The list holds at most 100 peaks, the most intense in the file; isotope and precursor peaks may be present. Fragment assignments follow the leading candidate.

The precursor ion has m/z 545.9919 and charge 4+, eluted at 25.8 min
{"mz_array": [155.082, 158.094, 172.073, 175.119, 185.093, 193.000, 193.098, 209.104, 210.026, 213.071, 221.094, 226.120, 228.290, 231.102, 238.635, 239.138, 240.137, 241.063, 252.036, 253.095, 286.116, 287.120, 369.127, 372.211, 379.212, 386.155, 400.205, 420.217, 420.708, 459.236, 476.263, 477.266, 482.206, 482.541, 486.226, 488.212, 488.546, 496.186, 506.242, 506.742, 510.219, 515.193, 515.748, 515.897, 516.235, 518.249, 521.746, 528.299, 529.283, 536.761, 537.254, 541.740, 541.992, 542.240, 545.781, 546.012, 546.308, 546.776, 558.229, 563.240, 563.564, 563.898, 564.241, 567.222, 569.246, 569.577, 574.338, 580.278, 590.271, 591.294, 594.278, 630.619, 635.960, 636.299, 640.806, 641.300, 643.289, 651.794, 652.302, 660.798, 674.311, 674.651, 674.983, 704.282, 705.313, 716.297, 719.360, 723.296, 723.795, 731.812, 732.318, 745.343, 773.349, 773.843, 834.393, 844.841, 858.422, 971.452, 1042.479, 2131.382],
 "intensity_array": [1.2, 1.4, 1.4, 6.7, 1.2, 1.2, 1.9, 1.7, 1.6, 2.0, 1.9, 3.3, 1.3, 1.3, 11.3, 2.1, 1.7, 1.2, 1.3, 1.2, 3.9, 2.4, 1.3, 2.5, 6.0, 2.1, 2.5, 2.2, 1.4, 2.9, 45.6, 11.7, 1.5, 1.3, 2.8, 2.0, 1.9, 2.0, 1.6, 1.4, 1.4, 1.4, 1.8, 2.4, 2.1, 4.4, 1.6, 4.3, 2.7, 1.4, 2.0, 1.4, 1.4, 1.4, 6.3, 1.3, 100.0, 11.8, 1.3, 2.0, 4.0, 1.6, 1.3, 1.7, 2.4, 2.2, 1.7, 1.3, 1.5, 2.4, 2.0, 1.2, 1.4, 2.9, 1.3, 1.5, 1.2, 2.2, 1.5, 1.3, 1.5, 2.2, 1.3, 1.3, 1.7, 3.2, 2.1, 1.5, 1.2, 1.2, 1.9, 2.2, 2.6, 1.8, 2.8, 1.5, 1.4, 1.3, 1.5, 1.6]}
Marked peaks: y1 +R at 175.119 | y3 +GF at 379.212 | y4 +P at 476.263 | y4^2 at 238.635 | y5 +D at 591.294 | y6 +Q at 719.360 | y7 +D at 834.393 | y8 +H at 971.452 | y8^2 at 486.226 | y9 +A at 1042.479 | y9^2 at 521.746 | y10^2 +H at 590.271 | y11^2 +T at 640.806 | y12^2 +E at 705.313 | y17^3 at 674.311 | b3 +C[+57.0215]PQ at 386.155 | b4 +E at 515.193 | b5 +K at 643.289 | b12^2 at 731.812 | b12^3 at 488.212 | b14^3 +QD at 569.246 | y1-NH3 at 158.094 | y4-NH3 at 459.236 | b3-NH3 at 369.127 | b12-NH3^2 at 723.296 | b14-NH3^2 at 844.841 | precursor-NH3^4 at 541.740 | int PG at 155.082 | int HA at 209.104 | int PQ at 226.120 | int ET at 231.102 | int HD at 253.095 | int HDQD at 496.186 | int EKEE at 516.235 | y4^2 M+1 at 239.138 | y4 M+1 at 477.266 | b12^3 M+1 at 488.546 | precursor-NH3^4 M+1 at 541.992 | precursor-NH3^4 M+2 at 542.240 | b14^3 M+1 at 569.577 | y17^3 M+1 at 674.651 | y17^3 M+2 at 674.983 | b12-NH3^2 M+1 at 723.795 | b12^2 M+1 at 732.318
Ranked matches:
- C[+57.0215]PQEKEETHAHDQDPGFR [confident]
Modified residues: carbamidomethylation on C1
Elemental formula: C90H133N29O33S
Calculated monoisotopic mass: 2179.9341 Da
Intensity explained: 41%
Cleavages seen: 15 of 17
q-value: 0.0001
Observed mass: 2179.938 Da
Order taken from the database: P2-Q3, G16-F17

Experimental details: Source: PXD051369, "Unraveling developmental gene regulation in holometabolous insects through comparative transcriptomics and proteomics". Species: Bombyx mori. Experimental condition: material: whole animal; time: pupa, day 3 post-pupation; stage: pupa. The protease here was trypsin. Instrument: Orbitrap Exploris 480, HCD.